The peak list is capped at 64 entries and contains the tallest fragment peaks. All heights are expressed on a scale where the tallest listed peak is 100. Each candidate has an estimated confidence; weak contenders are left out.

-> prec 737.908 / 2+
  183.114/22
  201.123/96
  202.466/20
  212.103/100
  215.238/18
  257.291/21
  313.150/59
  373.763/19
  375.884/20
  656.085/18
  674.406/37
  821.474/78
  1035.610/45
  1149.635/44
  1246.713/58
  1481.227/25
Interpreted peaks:
674.406,y5+
821.474,y6+
1035.610,y8+
1246.713,y10+
201.123,a2+
212.103,internal-PN
Candidates, best first: {"EVPNTLFQMLLR[Methyl]": 0.35, "anything else": 0.65}

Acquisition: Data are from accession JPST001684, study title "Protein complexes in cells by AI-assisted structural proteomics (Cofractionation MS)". Species of origin: Bacillus subtilis subsp. subtilis str. 168. Conditions of this sample: strain: 168. Digestion: trypsin. Instrument for these spectra: Q Exactive.